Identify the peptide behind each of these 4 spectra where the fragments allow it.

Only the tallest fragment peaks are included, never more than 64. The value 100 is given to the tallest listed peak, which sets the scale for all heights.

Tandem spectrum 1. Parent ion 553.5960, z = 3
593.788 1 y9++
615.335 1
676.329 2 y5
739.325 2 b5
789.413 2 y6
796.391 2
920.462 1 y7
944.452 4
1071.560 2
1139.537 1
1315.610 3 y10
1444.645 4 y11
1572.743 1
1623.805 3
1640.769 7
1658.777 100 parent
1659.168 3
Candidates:
1) K[hydroxyisobutyryl]EEEHMIDWVEK | 40%

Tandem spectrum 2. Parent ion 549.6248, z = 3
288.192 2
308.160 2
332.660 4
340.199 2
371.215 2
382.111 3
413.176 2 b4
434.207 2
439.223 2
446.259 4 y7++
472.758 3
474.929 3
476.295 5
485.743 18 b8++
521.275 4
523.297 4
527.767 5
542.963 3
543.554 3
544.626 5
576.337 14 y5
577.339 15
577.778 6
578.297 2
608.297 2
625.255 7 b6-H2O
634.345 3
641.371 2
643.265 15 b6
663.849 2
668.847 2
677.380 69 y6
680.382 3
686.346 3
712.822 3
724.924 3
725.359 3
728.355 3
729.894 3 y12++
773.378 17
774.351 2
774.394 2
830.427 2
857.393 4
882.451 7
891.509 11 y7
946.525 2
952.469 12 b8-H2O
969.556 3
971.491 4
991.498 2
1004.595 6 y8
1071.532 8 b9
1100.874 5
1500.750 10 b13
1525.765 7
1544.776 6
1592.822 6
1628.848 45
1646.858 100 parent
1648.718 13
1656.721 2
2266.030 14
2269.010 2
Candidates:
1) STHSTELK[hydroxyisobutyryl]TTSLQK | 90%
Monoisotopic mass: 1645.8523 Da; Cleavages seen: 7 of 13

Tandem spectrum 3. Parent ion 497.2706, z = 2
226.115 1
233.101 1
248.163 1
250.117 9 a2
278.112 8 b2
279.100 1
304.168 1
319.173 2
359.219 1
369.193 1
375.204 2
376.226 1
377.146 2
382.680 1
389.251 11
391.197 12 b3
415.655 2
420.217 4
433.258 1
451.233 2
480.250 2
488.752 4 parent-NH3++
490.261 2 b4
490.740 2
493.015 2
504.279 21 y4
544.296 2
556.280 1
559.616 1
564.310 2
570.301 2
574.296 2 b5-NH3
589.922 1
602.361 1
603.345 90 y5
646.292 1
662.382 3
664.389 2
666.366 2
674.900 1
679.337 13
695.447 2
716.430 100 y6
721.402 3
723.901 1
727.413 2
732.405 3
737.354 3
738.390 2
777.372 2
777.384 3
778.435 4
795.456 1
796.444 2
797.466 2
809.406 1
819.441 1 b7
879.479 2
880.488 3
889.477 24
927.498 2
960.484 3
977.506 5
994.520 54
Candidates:
1) YNIVTLDR | 40%
2) NYIVEK[Lactyl]R | 20%
More than one sequence is compatible with the scan.

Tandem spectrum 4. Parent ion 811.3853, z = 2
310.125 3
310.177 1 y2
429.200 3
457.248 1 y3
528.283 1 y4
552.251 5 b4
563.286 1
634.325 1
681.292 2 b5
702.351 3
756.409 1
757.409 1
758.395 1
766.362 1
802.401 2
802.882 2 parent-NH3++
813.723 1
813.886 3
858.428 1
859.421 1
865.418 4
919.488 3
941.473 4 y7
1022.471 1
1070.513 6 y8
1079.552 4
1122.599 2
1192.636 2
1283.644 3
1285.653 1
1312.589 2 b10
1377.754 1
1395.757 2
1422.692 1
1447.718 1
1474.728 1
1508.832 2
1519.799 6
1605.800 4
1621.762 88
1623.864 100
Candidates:
1) MYKEEWLNAFYK | 40%

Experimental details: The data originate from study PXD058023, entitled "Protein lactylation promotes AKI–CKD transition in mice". Species: Mus musculus. Peptides were produced with trypsin as the protease. The instrument used was timsTOF Pro. Fragment m/z values are singly charged equivalents where a charge could be assigned, and as recorded otherwise.